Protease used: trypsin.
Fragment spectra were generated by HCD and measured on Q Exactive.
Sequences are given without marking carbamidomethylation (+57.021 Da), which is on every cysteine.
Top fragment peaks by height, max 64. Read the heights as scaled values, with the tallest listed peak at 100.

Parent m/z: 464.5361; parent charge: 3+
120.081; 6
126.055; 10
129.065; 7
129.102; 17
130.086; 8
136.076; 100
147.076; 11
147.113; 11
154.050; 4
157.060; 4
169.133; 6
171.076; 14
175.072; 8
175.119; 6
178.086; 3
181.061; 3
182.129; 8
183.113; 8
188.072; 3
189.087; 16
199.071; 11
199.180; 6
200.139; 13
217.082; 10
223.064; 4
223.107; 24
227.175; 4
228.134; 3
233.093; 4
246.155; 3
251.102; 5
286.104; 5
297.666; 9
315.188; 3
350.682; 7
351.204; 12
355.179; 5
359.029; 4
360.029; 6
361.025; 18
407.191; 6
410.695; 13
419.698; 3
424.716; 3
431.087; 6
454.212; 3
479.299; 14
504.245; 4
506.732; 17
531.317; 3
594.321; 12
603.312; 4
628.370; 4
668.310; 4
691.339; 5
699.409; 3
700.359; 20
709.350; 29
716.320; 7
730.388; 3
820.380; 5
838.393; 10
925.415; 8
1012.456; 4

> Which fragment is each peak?
147.113 y1 +K
351.204 y3 +GF
479.299 y4 +K
594.321 y5 +D
297.666 y5²⁺
709.350 y6 +N(+0.98)
355.179 y6²⁺
838.393 y7 +E
419.698 y7²⁺
1012.456 y9 +SS
506.732 y9²⁺
217.082 b2 +ES
129.102 y1-H2O
130.086 y1-NH3
691.339 y6-H2O
820.380 y7-H2O
410.695 y7-H2O²⁺
454.212 y8-H2O²⁺
199.071 b2-H2O
189.087 a2
147.076 internal-SS-CO
157.060 internal-SS-H2O
175.072 internal-SS
223.107 internal-SY-CO
233.093 internal-SY-H2O
251.102 internal-SY
120.081 imm F
136.076 imm Y

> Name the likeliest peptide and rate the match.
ESYSSEN(+0.98)DKGFK (confident, 99%)

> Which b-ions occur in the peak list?
b2.

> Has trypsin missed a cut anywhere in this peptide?
1: after K9.